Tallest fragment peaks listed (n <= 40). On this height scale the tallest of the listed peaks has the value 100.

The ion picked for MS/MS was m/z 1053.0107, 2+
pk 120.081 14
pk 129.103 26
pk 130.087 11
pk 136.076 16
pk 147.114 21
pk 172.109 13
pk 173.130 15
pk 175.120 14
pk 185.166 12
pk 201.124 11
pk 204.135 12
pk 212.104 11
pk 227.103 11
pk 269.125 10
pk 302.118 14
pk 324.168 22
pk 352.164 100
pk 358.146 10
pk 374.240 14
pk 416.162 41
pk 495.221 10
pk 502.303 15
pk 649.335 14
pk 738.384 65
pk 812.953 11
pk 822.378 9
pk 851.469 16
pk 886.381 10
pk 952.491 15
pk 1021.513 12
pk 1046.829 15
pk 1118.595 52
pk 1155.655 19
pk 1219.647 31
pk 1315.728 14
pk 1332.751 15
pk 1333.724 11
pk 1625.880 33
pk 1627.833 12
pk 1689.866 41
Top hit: GGPGM[Oxidation]PEMLTPTSAIM[Oxidation]GAGLGK (prob. 90%)
Chemical formula: C88H149N23O30S3 | Backbone bonds with an ion: 11 of 21 | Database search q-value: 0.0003 | Measured neutral mass: 2104.007 Da | Residues the ladder does not order: G1-P3, P6-M8, P11-I15, G17-A18, G19-L20
Fragment matches: 147.114 [y1]; 204.135 [y2]; 374.240 [y4]; 502.303 [y6]; 649.335 [y7]; 1118.595 [y12]; 1219.647 [y13]; 1332.751 [y14]; 1689.866 [y17]; 212.104 [b3]; 269.125 [b4]; 416.162 [b5]; 886.381 [b9]; 129.103 [y1-H2O]; 130.087 [y1-NH3]; 352.164 [b5-CH4SO]; 302.118 [int. PGM[Oxidation]]; 358.146 [int. PEM]

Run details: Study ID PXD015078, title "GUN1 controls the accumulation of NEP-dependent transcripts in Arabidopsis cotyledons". Sample origin: Arabidopsis thaliana. Soluble protein extracts from 6-day-old seedlings grown on plates with or without the plastid translation inhibitor lincomycin were analysed by DDA proteomics to find chloroplast transit peptide fragments. Wild type and gun1 mutants were compared; the runs here are wild type (Col-0) only. Proteolysis was carried out with trypsin. Data were collected on Q Exactive.